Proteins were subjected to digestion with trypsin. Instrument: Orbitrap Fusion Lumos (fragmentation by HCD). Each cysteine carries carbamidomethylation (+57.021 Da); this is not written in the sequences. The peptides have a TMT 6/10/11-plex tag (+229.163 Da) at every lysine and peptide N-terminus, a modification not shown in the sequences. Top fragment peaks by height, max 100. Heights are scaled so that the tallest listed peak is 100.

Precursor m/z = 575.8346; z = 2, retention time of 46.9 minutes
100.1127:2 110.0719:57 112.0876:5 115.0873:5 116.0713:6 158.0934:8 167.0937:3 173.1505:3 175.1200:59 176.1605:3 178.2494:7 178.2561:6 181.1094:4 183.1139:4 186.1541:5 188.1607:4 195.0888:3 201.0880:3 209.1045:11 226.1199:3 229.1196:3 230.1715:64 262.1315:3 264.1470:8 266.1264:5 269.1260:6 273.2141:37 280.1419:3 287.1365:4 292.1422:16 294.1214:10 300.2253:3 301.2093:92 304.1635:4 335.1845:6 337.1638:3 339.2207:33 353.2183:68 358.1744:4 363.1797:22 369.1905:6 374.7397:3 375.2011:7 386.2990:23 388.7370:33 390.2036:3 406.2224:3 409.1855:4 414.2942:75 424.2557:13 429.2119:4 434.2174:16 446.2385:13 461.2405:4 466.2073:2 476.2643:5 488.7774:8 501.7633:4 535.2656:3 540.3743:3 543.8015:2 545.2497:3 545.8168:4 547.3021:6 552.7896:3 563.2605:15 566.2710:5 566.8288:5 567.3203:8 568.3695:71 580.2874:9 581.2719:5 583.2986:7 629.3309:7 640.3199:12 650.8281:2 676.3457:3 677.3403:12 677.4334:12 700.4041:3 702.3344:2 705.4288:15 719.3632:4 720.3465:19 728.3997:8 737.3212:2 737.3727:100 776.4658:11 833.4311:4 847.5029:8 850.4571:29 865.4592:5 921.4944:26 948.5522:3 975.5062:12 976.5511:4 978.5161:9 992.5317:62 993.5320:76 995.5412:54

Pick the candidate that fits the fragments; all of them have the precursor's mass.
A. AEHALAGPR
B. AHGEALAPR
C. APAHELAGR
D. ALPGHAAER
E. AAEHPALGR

Final answer: D, ALPGHAAER. b and y ions that find a matching peak: 5 for A, 5 for B, 5 for C, 20 for D and 5 for E.

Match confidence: 0.99
Labelled peaks: imm. H = 110.07, imm. R-17 = 112.09, y1-17 = 158.09, int GH-28 = 167.09, y1 = 175.12, int HA-28 = 181.11, int GH = 195.09, int AE = 201.09, int HA = 209.10, whole tag = 230.17, int GHA = 266.13, a1 = 273.21, int HAA = 280.14, y2-17 = 287.14, int PGH = 292.14, b1 = 301.21, y2 = 304.16, int GHAA = 337.16, b5^2+ = 353.22, y3-17 = 358.17, int PGHA = 363.18, y7^2+ = 369.19, y3 = 375.20, a2 = 386.30, b6^2+ = 388.74, int HAAE = 409.19, b2 = 414.29, b7^2+ = 424.26, y4-17 = 429.21, int PGHAA = 434.22, y4 = 446.24, b8^2+ = 488.78, a4 = 540.37, int PGHAAE = 563.26, y5-17 = 566.27, precursor-18^2+ = 566.83, precursor-17^2+ = 567.32, b4 = 568.37, y5 = 583.30, y6 = 640.32, a5 = 677.43, b5 = 705.43, y7-18 = 719.36, y7-17 = 720.35, y7 = 737.37, b6 = 776.47, y8-17 = 833.43, b7 = 847.50, y8 = 850.46, a8 = 948.55, b8 = 976.55